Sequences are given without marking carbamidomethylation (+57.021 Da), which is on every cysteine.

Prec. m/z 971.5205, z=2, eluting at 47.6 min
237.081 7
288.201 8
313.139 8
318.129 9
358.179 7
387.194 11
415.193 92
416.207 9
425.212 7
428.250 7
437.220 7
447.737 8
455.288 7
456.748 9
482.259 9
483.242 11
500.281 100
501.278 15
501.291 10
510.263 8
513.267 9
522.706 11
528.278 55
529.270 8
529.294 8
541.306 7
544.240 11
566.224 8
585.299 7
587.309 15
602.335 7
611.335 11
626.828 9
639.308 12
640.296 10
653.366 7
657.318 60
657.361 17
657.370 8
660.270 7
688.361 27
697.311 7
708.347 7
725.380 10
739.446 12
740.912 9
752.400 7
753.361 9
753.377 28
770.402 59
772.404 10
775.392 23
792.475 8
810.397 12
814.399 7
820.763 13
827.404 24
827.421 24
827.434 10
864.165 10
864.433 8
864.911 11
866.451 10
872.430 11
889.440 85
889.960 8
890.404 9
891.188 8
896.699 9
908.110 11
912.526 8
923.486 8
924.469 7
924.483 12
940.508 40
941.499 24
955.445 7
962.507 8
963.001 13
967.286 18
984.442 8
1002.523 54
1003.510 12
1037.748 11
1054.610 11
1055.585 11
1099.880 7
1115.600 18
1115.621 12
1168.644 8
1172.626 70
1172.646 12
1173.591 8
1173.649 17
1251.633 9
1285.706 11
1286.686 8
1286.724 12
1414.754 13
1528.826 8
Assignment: NSNVIELGIINSTSPGQAK
Confidence: 0.99
Other contenders: n/a
Modifications: none
Chemical formula: C82H140N24O30
Matched intensity: 55%
Bonds covered: 11 of 18
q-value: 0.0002
Neutral mass: 1941.026 Da
Labelled peaks:
| m/z | ion |
|---|---|
| 415.193 | b4+ |
| 428.250 | int. IINS |
| 455.288 | int. VIEL |
| 500.281 | y5+ |
| 510.263 | b5-H2O+ |
| 528.278 | b5+ |
| 587.309 | y6+ |
| 639.308 | b6-H2O+ |
| 640.296 | b6-NH3+ |
| 657.318 | b6+ |
| 688.361 | y7+ |
| 752.400 | b7-H2O+ |
| 753.377 | b7-NH3+ |
| 770.402 | b7+ |
| 775.392 | y8+ |
| 810.397 | b8-NH3+ |
| 827.421 | b8+ |
| 889.440 | y9+ |
| 923.486 | b9-NH3+ |
| 940.508 | b9+ |
| 962.507 | prec-H2O++ |
| 963.001 | prec-NH3++ |
| 1002.523 | y10+ |
| 1115.600 | y11+ |
| 1172.626 | y12+ |
| 1285.706 | y13+ |
| 1414.754 | y14+ |

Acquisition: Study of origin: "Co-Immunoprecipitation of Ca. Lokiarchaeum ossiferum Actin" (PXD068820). The sample derives from Candidatus Lokiarchaeum ossiferum. Experimental condition: material: formaldehyde-crosslinked cell lysate; treatment: IgG beads (control); extract: immunoprecipitation, on-bead digest. Digestion of the proteins employed trypsin. Mass spectrometer used: timsTOF HT.